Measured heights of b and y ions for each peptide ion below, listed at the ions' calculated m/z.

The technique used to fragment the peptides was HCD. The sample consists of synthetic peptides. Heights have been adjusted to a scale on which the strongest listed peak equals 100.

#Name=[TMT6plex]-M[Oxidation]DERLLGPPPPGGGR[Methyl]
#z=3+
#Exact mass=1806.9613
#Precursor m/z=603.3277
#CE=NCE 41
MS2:
[189.1346, 45] [y1]
[229.1295, 12] [y5^2]
[246.1561, 3] [y2]
[277.6559, 21] [y6^2]
[303.1775, 4] [y3]
[326.1823, 29] [y7^2]
[360.1990, 6] [y4]
[374.7086, 21] [y8^2]
[377.2056, 2] [b1]
[389.1918, 7] [b4^2]
[457.2518, 40] [y5]
[492.2325, 9] [b2]
[530.7866, 25] [b7^2]
[554.3045, 60] [y6]
[579.3129, 4] [b8^2]
[594.3540, 23] [y12^2]
[651.3573, 78] [y7]
[658.8753, 100] [y13^2]
[716.3888, 28] [y14^2]
[748.4100, 35] [y8]
[805.4315, 39] [y9]
[810.4243, 10] [b14^2]
[918.5156, 14] [y10]
[1031.5996, 8] [y11]
$$$$

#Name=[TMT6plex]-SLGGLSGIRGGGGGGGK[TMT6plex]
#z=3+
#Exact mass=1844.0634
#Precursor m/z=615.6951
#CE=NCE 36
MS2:
[317.2022, 45] [b1]
[376.2757, 27] [y1]
[430.2863, 18] [b2]
[433.2972, 32] [y2]
[466.2672, 5] [y9^2]
[487.3078, 14] [b3]
[490.3187, 23] [y3]
[535.8296, 45] [b9^2]
[544.3292, 36] [b4]
[547.3401, 23] [y4]
[551.3199, 9] [y11^2]
[564.3403, 9] [b10^2]
[592.8511, 5] [b11^2]
[594.8359, 18] [y12^2]
[604.3616, 27] [y5]
[651.3780, 9] [y13^2]
[657.4133, 41] [b5]
[661.3831, 27] [y6]
[679.8887, 23] [y14^2]
[708.3995, 82] [y15^2]
[718.4045, 27] [y7]
[735.4047, 9] [b16^2]
[764.9415, 73] [y16^2]
[775.4260, 100] [y8]
[801.4668, 77] [b7]
$$$$

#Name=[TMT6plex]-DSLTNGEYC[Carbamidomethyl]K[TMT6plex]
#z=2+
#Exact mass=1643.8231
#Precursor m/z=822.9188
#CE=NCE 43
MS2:
[345.1971, 100] [b1]
[376.2757, 42] [y1]
[432.2292, 93] [b2]
[536.3064, 43] [y2]
[545.3132, 44] [b3]
[646.3609, 22] [b4]
[699.3697, 30] [y3]
[760.4039, 22] [b5]
[817.4253, 21] [b6]
[828.4123, 7] [y4]
[885.4338, 20] [y5]
[946.4679, 27] [b7]
[999.4767, 8] [y6]
[1100.5244, 11] [y7]
[1109.5312, 3] [b8]
[1300.6405, 4] [y9]
$$$$

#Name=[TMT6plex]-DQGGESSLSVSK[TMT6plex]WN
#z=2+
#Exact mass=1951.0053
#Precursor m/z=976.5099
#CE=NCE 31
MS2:
[345.1971, 53] [b1]
[473.2557, 23] [b2]
[530.2772, 10] [b3]
[587.2986, 7] [b4]
[676.3979, 12] [y3]
[716.3412, 25] [b5]
[763.4300, 40] [y4]
[817.4435, 100] [b12^2]
[862.4984, 8] [y5]
[890.4053, 13] [b7]
[910.4832, 86] [b13^2]
[949.5305, 18] [y6]
[1003.4894, 17] [b8]
[1062.6145, 7] [y7]
[1090.5214, 15] [b9]
[1149.6465, 10] [y8]
[1189.5898, 11] [b10]
[1236.6786, 9] [y9]
[1276.6218, 5] [b11]
[1479.7640, 4] [y12]
[1607.8226, 4] [y13]
$$$$

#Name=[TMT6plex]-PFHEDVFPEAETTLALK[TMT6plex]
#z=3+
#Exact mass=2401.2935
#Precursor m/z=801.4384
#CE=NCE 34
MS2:
[306.1788, 4] [b3^2]
[370.7001, 4] [b4^2]
[376.2757, 71] [y1]
[428.2136, 71] [b5^2]
[474.2914, 8] [b2]
[477.7478, 48] [b6^2]
[489.3598, 83] [y2]
[551.2820, 25] [b7^2]
[560.3969, 100] [y3]
[599.8083, 4] [b8^2]
[611.3503, 9] [b3]
[651.3793, 4] [y10^2]
[664.3297, 19] [b9^2]
[673.4810, 40] [y4]
[699.8482, 12] [b10^2]
[740.3929, 6] [b4]
[764.3695, 15] [b11^2]
[774.5287, 31] [y5]
[855.4199, 30] [b5]
[875.5764, 21] [y6]
[954.4882, 32] [b6]
[1004.6190, 9] [y7]
[1075.6560, 6] [y8]
[1101.5566, 57] [b7]
[1204.6986, 3] [y9]
[1301.7513, 9] [y10]
[1327.6520, 3] [b9]
[1398.6891, 2] [b10]
[1448.8198, 1] [y11]
$$$$

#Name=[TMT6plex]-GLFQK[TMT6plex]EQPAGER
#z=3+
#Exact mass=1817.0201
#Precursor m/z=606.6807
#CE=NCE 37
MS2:
[175.1190, 75] [y1]
[287.1917, 19] [b1]
[304.1616, 3] [y2]
[361.1830, 8] [y3]
[400.2757, 29] [b2]
[432.2201, 6] [y4]
[516.8339, 33] [b5^2]
[529.2729, 46] [y5]
[547.3442, 22] [b3]
[572.3196, 10] [y8^2]
[581.3552, 62] [b6^2]
[636.3489, 11] [y9^2]
[645.3845, 100] [b7^2]
[657.3315, 32] [y6]
[675.4027, 15] [b4]
[693.9109, 6] [b8^2]
[709.8831, 23] [y10^2]
[729.4294, 22] [b9^2]
[757.9402, 18] [b10^2]
[766.4252, 10] [y11^2]
[786.3741, 14] [y7]
[822.4615, 54] [b11^2]
[1143.6320, 3] [y8]
[1161.7032, 2] [b6]
[1271.6906, 2] [y9]
[1289.7618, 2] [b7]
[1418.7589, 1] [y10]
$$$$

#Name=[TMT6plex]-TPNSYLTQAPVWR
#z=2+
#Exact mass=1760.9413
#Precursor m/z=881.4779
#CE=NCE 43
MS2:
[175.1190, 79] [y1]
[331.2179, 100] [b1]
[361.1983, 24] [y2]
[542.3136, 14] [b3]
[557.3195, 42] [y4]
[628.3566, 26] [y5]
[629.3456, 35] [b4]
[792.4089, 41] [b5]
[857.4628, 13] [y7]
[905.4930, 24] [b6]
[970.5469, 13] [y8]
[1006.5406, 19] [b7]
[1133.6102, 15] [y9]
[1134.5992, 13] [b8]
[1431.7379, 68] [y12]
$$$$

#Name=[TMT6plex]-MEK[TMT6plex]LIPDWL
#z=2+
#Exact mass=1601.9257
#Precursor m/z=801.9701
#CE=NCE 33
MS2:
[318.1812, 7] [y2]
[361.2107, 2] [b1]
[480.8013, 24] [b4^2]
[490.2533, 3] [b2]
[530.2609, 16] [y4]
[537.3433, 79] [b5^2]
[557.3471, 1] [y7^2]
[585.8697, 2] [b6^2]
[643.3831, 100] [b7^2]
[736.4228, 14] [b8^2]
[847.5112, 3] [b3]
[960.5953, 12] [b4]
[1073.6793, 20] [b5]
[1242.7295, 1] [y8]
[1285.7590, 1] [b7]
$$$$

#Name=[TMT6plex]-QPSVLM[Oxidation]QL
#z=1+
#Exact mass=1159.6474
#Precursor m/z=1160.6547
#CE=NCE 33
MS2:
[260.1605, 4] [y2]
[358.2288, 100] [b1]
[407.1959, 8] [y3]
[455.2816, 5] [b2]
[520.2800, 2] [y4]
[542.3136, 27] [b3]
[641.3820, 56] [b4]
[754.4661, 49] [b5]
[803.4332, 24] [y7]
[901.5015, 8] [b6]
[1029.5601, 5] [b7]
$$$$

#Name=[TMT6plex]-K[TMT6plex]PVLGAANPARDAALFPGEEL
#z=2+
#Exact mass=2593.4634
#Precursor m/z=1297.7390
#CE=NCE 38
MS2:
[132.1019, 1] [y1]
[544.2613, 24] [y5]
[587.4281, 100] [b1]
[684.4809, 5] [b2]
[691.3297, 5] [y6]
[767.4851, 4] [b11^2]
[783.5493, 11] [b3]
[824.9986, 27] [b12^2]
[860.5172, 4] [b13^2]
[896.0357, 14] [b14^2]
[896.6334, 4] [b4]
[952.5778, 18] [b15^2]
[953.6548, 3] [b5]
[1024.6919, 4] [b6]
[1026.1119, 16] [b16^2]
[1095.7290, 4] [b7]
[1167.6703, 4] [b19^2]
[1209.7720, 11] [b8]
[1232.1917, 3] [b20^2]
[1385.7059, 4] [y13]
[1499.7489, 2] [y14]
[1698.8446, 3] [y17]
$$$$

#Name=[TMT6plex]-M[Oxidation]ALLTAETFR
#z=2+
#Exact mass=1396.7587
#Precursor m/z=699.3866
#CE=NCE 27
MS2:
[322.1874, 13] [y2]
[377.2056, 51] [b1]
[423.2350, 100] [y3]
[448.2427, 19] [b2]
[552.2776, 5] [y4]
[561.3268, 29] [b3]
[623.3148, 20] [y5]
[674.4108, 31] [b4]
[724.3624, 26] [y6]
[775.4586, 12] [b5]
[837.4465, 21] [y7]
[846.4957, 10] [b6]
[950.5306, 18] [y8]
[975.5382, 23] [b7]
[1021.5677, 34] [y9]
[1076.5859, 8] [b8]
$$$$

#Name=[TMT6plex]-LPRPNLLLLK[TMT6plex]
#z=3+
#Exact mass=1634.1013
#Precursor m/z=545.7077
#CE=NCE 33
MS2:
[298.7077, 33] [b3^2]
[343.2543, 50] [b1]
[376.2757, 67] [y1]
[404.2556, 17] [b5^2]
[460.7976, 17] [b6^2]
[489.3598, 100] [y2]
[517.3396, 33] [b7^2]
[573.8817, 33] [b8^2]
[602.4438, 83] [y3]
[630.4237, 33] [b9^2]
[646.9344, 100] [y9^2]
[715.5280, 33] [y4]
$$$$

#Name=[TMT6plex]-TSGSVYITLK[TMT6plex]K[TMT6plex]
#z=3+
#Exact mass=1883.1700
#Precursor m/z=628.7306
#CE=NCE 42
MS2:
[331.2179, 44] [b1]
[367.2704, 8] [y2^2]
[376.2757, 91] [y1]
[418.2499, 18] [b2]
[423.8125, 14] [y3^2]
[474.3363, 30] [y4^2]
[475.2714, 17] [b3]
[530.8784, 17] [y5^2]
[562.3034, 81] [b4]
[612.4100, 26] [y6^2]
[661.3718, 100] [b5]
[661.9442, 11] [y7^2]
[705.4603, 4] [y8^2]
[733.5336, 33] [y2]
[733.9709, 8] [y9^2]
[754.9581, 14] [b10^2]
[777.4870, 18] [y10^2]
[824.4351, 83] [b6]
[846.6177, 21] [y3]
[937.5192, 30] [b7]
[947.6653, 56] [y4]
[1038.5669, 19] [b8]
[1060.7494, 20] [y5]
[1151.6510, 7] [b9]
[1223.8127, 13] [y6]
$$$$

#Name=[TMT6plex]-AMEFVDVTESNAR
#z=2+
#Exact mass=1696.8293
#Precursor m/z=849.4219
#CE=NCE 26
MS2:
[175.1190, 23] [y1]
[246.1561, 6] [y2]
[301.2073, 41] [b1]
[360.1990, 3] [y3]
[432.2478, 23] [b2]
[447.2310, 39] [y4]
[561.2904, 44] [b3]
[576.2736, 4] [y5]
[677.3213, 11] [y6]
[708.3588, 26] [b4]
[776.3897, 100] [y7]
[807.4272, 28] [b5]
[891.4166, 27] [y8]
[922.4542, 97] [b6]
[990.4850, 18] [y9]
[1021.5226, 23] [b7]
[1122.5703, 11] [b8]
[1137.5535, 34] [y10]
[1251.6129, 24] [b9]
[1266.5961, 19] [y11]
[1338.6449, 4] [b10]
[1397.6366, 31] [y12]
[1452.6879, 4] [b11]
[1523.7250, 8] [b12]
$$$$